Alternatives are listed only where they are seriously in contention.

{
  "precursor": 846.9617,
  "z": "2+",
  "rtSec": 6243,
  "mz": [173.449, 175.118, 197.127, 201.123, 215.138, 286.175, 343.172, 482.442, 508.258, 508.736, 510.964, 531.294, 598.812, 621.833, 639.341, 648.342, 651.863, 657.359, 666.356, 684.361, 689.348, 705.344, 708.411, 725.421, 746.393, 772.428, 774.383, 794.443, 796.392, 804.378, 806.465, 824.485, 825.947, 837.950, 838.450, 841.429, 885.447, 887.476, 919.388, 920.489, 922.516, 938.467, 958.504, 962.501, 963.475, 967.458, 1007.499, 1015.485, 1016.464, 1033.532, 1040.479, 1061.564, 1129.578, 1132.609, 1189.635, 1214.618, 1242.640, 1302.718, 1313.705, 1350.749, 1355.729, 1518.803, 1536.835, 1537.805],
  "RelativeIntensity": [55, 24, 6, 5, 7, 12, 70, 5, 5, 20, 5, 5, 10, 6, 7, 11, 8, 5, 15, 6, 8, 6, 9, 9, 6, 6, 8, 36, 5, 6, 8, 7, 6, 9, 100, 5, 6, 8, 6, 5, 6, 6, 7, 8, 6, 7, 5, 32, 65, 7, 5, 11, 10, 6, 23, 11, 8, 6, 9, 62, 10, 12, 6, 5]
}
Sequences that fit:
1. RADGQFVLAGNILYR	0.99
PTMs: none
Elemental formula: C76H121N23O21
Precursor error: -1.1 ppm
Measured neutral mass: 1691.909 Da
Order taken from the database: A2-D3, G4-V7, G10-N11
Fragment ions: 175.118 y1+; 343.172 b3+; 621.833 b12++; 746.393 a7+; 774.383 b7+; 806.465 y7+; 837.950 parent-H2O++; 838.450 parent-NH3++; 887.476 b8+; 958.504 b9+; 1129.578 b11+; 1242.640 b12+; 1350.749 y12+; 1355.729 b13+; 1518.803 b14+; 1536.835 y14+

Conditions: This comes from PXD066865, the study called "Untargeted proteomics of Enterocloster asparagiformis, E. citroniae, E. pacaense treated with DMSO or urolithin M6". The sample: material: cell lysate; treatment: vehicle (DMSO); time: 4 h. Protein cleavage by trypsin. Note that the instrument was Orbitrap Fusion.